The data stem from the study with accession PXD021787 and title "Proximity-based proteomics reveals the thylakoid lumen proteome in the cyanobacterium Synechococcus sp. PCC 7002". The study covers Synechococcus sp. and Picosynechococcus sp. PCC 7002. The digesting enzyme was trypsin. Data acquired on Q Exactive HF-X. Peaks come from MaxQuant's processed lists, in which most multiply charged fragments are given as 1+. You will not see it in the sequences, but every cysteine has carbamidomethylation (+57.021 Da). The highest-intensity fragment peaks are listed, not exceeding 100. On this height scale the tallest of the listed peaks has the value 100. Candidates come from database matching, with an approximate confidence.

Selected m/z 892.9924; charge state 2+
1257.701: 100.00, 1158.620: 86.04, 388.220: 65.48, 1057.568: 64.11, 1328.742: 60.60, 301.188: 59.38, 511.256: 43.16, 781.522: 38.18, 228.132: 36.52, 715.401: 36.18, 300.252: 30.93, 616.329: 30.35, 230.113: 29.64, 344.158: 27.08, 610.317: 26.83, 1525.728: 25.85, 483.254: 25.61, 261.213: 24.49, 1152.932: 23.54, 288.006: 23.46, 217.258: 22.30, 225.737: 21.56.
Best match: LNTGAAVTATGLVVESPGK, near certain
Calculated monoisotopic mass: 1783.9680 Da | Error: +1.3 ppm | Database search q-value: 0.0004 | From protein: Asparagine--tRNA ligase (asnS, B1XKH1) | Protein positions: 63-81 | Observed mass: 1783.970 Da
Ion assignments: 301.188 -> y3 +PGK, 388.220 -> y4 +S, 616.329 -> y6 +VE, 715.401 -> y7 +V, 1057.568 -> y11, 1158.620 -> y12 +T, 1257.701 -> y13 +V, 1328.742 -> y14 +A, 228.132 -> b2 +LN, 511.256 -> b6-17, 610.317 -> b7-17, 230.113 -> int(TGA), 344.158 -> int(NTGA)